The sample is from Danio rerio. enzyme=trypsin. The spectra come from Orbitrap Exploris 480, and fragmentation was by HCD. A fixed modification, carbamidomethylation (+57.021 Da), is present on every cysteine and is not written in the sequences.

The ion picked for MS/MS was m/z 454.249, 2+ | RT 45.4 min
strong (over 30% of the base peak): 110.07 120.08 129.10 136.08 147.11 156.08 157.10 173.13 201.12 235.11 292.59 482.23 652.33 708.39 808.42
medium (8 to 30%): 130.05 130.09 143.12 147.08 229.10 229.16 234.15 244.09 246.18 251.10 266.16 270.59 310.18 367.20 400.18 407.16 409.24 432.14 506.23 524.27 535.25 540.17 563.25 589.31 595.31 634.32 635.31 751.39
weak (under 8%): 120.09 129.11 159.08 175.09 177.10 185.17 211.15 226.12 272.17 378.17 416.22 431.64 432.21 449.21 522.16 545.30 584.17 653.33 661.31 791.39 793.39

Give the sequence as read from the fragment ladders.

At charge 2+, a precursor m/z of 454.249 gives a neutral mass of 906.483 Da.

Series: y; read from: C-terminus; start: water plus a proton (19.018):
y1 147.11: +128.09 = K
y2 246.18: +99.07 = V
y3 409.24: +163.06 = Y
y4 524.27: +115.03 = D
y5 652.33: +128.06 = Q
y6 751.39: +99.06 = V
y7 808.42: +57.03 = G
Gap from the last y ion to MH+: 99.07 = V

Peptide matched to the spectrum: VGVQDYVK, computed mass 906.481 Da.

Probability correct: 0.99
Peak assignments:
147.11 y1 +K
246.18 y2 +V
409.24 y3 +Y
524.27 y4 +D
652.33 y5 +Q
751.39 y6 +V
808.42 y7 +G
157.10 b2 +VG
130.09 y1-NH3
229.16 y2-NH3
634.32 y5-H2O
635.31 y5-NH3
791.39 y7-NH3
367.20 b4-NH3
482.23 b5-NH3
129.10 a2
378.17 DYV internal
400.18 GVQD internal
407.16 QDY internal
136.08 Imm-Y